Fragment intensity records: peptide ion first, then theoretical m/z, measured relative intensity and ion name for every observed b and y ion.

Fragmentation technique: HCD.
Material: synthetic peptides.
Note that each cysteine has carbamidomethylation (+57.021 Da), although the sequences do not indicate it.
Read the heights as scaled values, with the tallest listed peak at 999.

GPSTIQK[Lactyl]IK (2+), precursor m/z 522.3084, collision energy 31
147.1128 564 y1
155.0815 750 b2
242.1135 227 b3
260.1969 154 y2
294.6894 45 y4^2
343.1612 173 b4
351.2314 18 y5^2
460.3130 390 y3
493.7977 143 y8^2
584.3038 87 b6
588.3715 503 y4
701.4556 670 y5
784.4199 29 b7
802.5033 326 y6
889.5353 999 y7
897.5040 21 b8

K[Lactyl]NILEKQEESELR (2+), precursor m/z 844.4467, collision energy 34
175.1190 744 y1
288.2030 13 y2
315.1663 27 b2
428.2504 109 b3
504.2776 999 y4
541.3344 21 b4
670.3770 38 b5
1055.5731 38 b8
1184.6157 39 b9

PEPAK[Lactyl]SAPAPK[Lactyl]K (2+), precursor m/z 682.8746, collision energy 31
147.1128 123 y1
227.1026 137 b2
324.1554 11 b3
347.2289 29 y2
395.1925 37 b4
444.2816 150 y3
485.7820 17 y8^2
515.3188 5 y4
569.8270 154 y10^2
595.3086 19 b5
612.3715 108 y5
682.3406 999 b6
770.4407 66 y7
850.4305 12 b8
921.4677 23 b9
970.5568 26 y8
1041.5939 22 y9
1138.6466 118 y10
1218.6365 5 b11
1267.6892 3 y11

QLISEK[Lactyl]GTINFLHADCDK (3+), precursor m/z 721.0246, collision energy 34
147.1128 313 y1
242.1499 834 b2
262.1397 111 y2
355.2340 274 b3
695.8246 65 y12^2
903.9200 999 y15^2
1390.6420 167 y12

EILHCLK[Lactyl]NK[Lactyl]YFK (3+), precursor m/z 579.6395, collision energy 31
147.1128 999 y1
243.1339 115 b2
247.1421 43 b4^2
294.1812 495 y2
329.1840 129 y4^2
457.2445 543 y3
483.7575 76 b7^2
486.2635 191 y6^2
493.2769 126 b4
542.8055 30 y7^2
622.8208 41 y8^2
657.3607 623 y4
722.3687 8 b10^2
747.8923 19 y10^2
771.4036 775 y5
971.5197 225 y6
1084.6038 70 y7

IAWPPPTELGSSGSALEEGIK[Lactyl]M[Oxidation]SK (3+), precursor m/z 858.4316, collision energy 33
147.1128 284 y1
185.1284 392 b2
234.1448 377 y2
347.6938 38 y5^2
371.2078 400 b3
376.2046 60 y6^2
381.1802 775 y3
440.7259 41 y7^2
468.2605 375 b4
505.2472 42 y8^2
561.7892 40 y9^2
565.3133 61 b5
581.2963 871 y4
694.3804 202 y5
751.4019 991 y6
880.4445 822 y7
892.4564 197 b8
1004.9908 82 y19^2
1005.5404 82 b9
1009.4871 999 y8
1053.5172 490 y20^2
1062.5619 80 b10
1102.0436 519 y21^2
1122.5710 523 y9
1193.6083 237 y10
1280.6403 92 y11
1337.6617 141 y12
1380.6794 82 b14
1424.6937 63 y13
1451.7166 113 b15
1511.7257 75 y14
1568.7472 68 y15

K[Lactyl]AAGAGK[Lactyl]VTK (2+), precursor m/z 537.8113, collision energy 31
147.1128 504 y1
248.1605 115 y2
272.1605 768 b2
338.2054 113 y6^2
343.1976 337 b3
347.2289 82 y3
400.2191 191 b4
528.2776 179 b6
547.3450 22 y4
604.3665 131 y5
675.4036 12 y6
732.4250 269 y7
803.4622 999 y8
874.4993 132 y9
928.5098 12 b9

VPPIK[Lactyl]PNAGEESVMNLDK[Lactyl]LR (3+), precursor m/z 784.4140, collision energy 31
175.1190 999 y1
197.1284 349 b2
288.2030 551 y2
294.1812 21 b3
302.1767 19 y4^2
445.2607 190 b8^2
473.7715 18 b9^2
488.3191 503 y3
530.7946 37 y8^2
538.2928 107 b10^2
602.8140 22 b11^2
603.3461 478 y4
607.3813 443 b5
716.4301 268 y5
761.3845 286 b14^2
818.4771 48 b7
830.4730 249 y6
946.5356 107 b9
961.5135 457 y7
972.9884 105 y16^2
1060.5819 149 y8
1075.5782 84 b10
1089.0615 49 b19^2
1147.6140 154 y9
1204.6208 89 b11
1276.6566 6 y10
1291.6528 89 b12
1390.7213 39 b13
1405.6991 27 y11
1462.7206 15 y12
1635.8047 7 b15

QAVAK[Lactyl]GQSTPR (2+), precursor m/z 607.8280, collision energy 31
175.1190 942 y1
200.1030 354 b2
299.1714 250 b3
370.2085 103 b4
423.2274 153 y7^2
458.7460 27 y8^2
460.2514 219 y4
508.2802 12 y9^2
570.3246 39 b5
588.3100 161 y5
645.3315 999 y6
845.4476 385 y7
916.4847 470 y8
943.4843 7 b9
1015.5531 420 y9
1086.5902 51 y10